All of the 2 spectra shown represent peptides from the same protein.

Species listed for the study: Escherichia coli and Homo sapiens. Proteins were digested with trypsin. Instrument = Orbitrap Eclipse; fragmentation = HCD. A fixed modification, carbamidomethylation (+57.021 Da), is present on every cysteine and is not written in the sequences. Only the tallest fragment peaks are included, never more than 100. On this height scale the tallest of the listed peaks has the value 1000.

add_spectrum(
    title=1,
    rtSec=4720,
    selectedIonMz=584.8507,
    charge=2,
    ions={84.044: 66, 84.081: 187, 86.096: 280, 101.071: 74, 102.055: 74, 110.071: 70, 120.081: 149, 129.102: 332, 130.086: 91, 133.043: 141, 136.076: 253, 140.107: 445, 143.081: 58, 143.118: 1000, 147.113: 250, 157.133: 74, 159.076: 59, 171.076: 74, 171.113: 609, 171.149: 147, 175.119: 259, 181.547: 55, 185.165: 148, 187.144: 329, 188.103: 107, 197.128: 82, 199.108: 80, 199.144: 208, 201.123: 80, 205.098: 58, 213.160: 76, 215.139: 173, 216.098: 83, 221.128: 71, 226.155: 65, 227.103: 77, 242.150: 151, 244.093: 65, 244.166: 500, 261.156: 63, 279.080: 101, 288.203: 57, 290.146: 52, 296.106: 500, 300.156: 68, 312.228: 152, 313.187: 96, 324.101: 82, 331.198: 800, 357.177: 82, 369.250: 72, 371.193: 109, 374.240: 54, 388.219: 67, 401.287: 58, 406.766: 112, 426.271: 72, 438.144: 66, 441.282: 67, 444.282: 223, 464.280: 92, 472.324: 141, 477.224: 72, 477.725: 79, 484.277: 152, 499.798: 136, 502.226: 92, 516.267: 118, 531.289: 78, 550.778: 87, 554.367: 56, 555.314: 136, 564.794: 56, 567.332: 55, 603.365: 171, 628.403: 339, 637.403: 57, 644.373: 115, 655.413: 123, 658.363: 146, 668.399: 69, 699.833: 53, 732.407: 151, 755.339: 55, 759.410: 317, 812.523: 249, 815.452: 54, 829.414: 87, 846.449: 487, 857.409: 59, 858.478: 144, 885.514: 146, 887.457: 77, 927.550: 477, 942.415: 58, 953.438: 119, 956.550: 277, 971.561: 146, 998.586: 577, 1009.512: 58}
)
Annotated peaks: 147.113: y1 +K; 244.166: y2 +P; 331.198: y3 +S; 444.282: y4 +I; 628.403: y5 +K[Propionyl]; 812.523: y6 +K[Propionyl]; 406.766: y6^2; 927.550: y7 +D; 464.280: y7^2; 998.586: y8 +A; 499.798: y8^2; 171.113: b2 +GL; 242.150: b3 +A; 357.177: b4 +D; 129.102: y1-18; 130.086: y1-17; 226.155: y2-18; 313.187: y3-18; 426.271: y4-18; 143.118: a2; 300.156: LAD internal; 371.193: ADK[Propionyl] internal; 484.277: DK[Propionyl]K[Propionyl] internal; 555.314: ADK[Propionyl]K[Propionyl] internal; 84.081: imm K-17; 86.096: imm L/I
Possible identities:
1. GLADK[Propionyl]K[Propionyl]ISPK [90%]

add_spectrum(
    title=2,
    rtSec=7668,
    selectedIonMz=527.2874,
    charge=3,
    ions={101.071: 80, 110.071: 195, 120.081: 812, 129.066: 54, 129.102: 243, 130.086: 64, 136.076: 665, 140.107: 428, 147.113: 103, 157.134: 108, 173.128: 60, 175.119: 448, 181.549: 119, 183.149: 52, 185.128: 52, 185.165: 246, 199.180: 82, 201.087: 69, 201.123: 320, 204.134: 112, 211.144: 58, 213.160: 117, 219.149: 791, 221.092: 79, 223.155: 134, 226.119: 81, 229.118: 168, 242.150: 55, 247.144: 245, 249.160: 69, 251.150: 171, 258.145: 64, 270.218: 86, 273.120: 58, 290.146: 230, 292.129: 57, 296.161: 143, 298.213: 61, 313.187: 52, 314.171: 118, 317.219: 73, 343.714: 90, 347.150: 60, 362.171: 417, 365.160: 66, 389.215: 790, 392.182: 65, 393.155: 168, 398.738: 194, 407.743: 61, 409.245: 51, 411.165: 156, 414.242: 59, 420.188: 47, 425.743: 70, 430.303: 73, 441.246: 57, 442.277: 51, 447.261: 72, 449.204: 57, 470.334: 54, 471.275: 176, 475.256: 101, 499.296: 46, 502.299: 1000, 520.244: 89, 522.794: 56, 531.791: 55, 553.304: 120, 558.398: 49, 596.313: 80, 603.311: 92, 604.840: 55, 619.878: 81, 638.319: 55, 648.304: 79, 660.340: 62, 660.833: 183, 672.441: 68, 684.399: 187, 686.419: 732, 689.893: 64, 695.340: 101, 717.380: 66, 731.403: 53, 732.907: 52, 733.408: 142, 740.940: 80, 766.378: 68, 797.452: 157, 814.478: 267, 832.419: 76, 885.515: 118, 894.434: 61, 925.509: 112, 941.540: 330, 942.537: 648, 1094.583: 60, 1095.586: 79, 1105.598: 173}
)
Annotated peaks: 175.119: y1 +R; 290.146: y2 +D; 389.215: y3 +V; 502.299: y4 +I; 686.419: y5 +K[Propionyl]; 343.714: y5^2; 814.478: y6 +Q; 407.743: y6^2; 885.515: y7 +A; 942.537: y8 +G; 1105.598: y9 +Y; 553.304: y9^2; 247.144: b2 +FV; 362.171: b3 +D; 475.256: b4 +L; 638.319: b5 +Y; 695.340: b6 +G; 766.378: b7 +A; 894.434: b8 +Q; 273.120: y2-17; 797.452: y6-17; 398.738: y6-18^2; 925.509: y8-17; 219.149: a2; 447.261: a4; 129.066: GA internal; 185.165: IV-28 internal; 201.123: DL-28 internal; 213.160: IV internal; 221.092: YG internal; 229.118: DL internal; 270.218: K[Propionyl]I-28 internal; 292.129: YGA internal; 298.213: K[Propionyl]I internal; 313.187: QK[Propionyl] internal; 392.182: DLY internal; 420.188: YGAQ internal; 441.246: GAQK[Propionyl] internal; 449.204: DLYG internal; 101.071: imm Q; 120.081: imm F; 136.076: imm Y
Possible identities:
1. FVDLYGAQK[Propionyl]IVDR [90%]

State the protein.
Trifunctional enzyme subunit alpha, mitochondrial (HADHA, P40939, Homo sapiens).

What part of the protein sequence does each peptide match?
GLADKKISPK (250-259), FVDLYGAQKIVDR (720-732).

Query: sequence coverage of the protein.
3% of the sequence (23 out of 763 residues).